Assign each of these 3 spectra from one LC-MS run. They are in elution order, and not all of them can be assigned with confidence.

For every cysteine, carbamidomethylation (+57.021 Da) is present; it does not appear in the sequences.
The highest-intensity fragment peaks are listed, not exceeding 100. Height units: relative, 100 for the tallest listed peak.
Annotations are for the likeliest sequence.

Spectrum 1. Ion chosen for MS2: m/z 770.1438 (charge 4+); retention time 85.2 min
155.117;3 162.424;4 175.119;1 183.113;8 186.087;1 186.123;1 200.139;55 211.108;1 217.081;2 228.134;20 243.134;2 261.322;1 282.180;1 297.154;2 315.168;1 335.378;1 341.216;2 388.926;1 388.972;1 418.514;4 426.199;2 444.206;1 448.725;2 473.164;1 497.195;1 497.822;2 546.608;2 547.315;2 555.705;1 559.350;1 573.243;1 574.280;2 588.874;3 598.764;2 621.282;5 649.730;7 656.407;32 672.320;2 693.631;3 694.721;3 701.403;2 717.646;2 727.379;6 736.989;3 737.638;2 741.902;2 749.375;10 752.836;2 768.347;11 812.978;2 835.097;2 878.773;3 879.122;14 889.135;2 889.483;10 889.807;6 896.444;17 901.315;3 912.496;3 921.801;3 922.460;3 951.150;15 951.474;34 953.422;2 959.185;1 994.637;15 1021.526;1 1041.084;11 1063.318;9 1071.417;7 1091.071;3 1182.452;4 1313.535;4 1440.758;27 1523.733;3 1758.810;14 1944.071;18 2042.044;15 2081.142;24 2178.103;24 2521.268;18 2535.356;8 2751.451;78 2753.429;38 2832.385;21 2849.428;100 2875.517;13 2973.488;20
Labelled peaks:
m/z 175.119: y_1
m/z 200.139: a_2
m/z 211.108: b_2-NH3
m/z 228.134: b_2
m/z 282.180: int. PAL
m/z 297.154: b_3-H2O
m/z 315.168: b_3
m/z 426.199: b_4-H2O
m/z 444.206: b_4
m/z 497.822: y_9^2
m/z 559.350: y_5
m/z 588.874: y_11-H3PO4^2
m/z 656.407: y_6
m/z 812.978: y_15-H3PO4^2
m/z 878.773: y_23^3
m/z 921.801: y_24^3
m/z 994.637: y_9
m/z 1021.526: y_18^2
m/z 1041.084: y_19-H3PO4^2
m/z 1944.071: y_18-H3PO4
m/z 2042.044: y_18
m/z 2081.142: y_19-H3PO4
m/z 2521.268: y_22
m/z 2832.385: y_25-H2O
Rank 1: NLSEIENVHGYVSHSHIS[Phospho]PLKPALVTR
Est. probability: 0.85

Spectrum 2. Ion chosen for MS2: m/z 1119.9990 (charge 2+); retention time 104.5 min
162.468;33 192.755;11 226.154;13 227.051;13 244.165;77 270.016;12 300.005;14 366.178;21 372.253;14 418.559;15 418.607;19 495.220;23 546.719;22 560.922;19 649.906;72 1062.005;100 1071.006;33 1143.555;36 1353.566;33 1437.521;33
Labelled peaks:
m/z 226.154: y_2-H2O
m/z 244.165: y_2
m/z 366.178: b_3
m/z 495.220: b_4
m/z 1071.006: parent-H3PO4^2
m/z 1143.555: y_11
Rank 1: DLHES[Phospho]SFSLSGAQIDDNVPK
Est. probability: 0.25
Competing matches: DLHESS[Phospho]FSLSGAQIDDNVPK (0.20); DLHESSFS[Phospho]LSGAQIDDNVPK (0.10)
The doubt is over which residue is modified.

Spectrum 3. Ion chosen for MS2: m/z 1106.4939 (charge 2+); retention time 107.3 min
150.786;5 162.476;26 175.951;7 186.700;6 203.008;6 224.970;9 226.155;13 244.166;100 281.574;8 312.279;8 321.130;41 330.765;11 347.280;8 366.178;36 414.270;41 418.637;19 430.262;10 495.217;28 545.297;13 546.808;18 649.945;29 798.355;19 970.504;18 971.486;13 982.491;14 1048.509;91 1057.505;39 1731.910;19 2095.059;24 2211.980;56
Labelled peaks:
m/z 226.155: y_2-H2O
m/z 244.166: y_2
m/z 366.178: b_3
m/z 430.262: y_4
m/z 495.217: b_4
m/z 545.297: y_5
m/z 798.355: b_7-H2O
m/z 1057.505: parent-H3PO4^2
m/z 2211.980: parent
Rank 1: DLHESSFSLS[Phospho]GAQIDDSVPK
Est. probability: 0.35
Competing matches: DLHESSFS[Phospho]LSGAQIDDSVPK (0.25); DLHES[Phospho]SFSLSGAQIDDSVPK (0.15); DLHESS[Phospho]FSLSGAQIDDSVPK (0.15)
The doubt is over which residue is modified.

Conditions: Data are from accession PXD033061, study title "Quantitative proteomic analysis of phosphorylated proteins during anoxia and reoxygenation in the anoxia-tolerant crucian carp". Sampled organism(s): Carassius carassius. Recorded for this sample: material: brain; extract: phosphopeptides (TiO2 enrichment). Digestion was done with trypsin. Instrument = Q Exactive.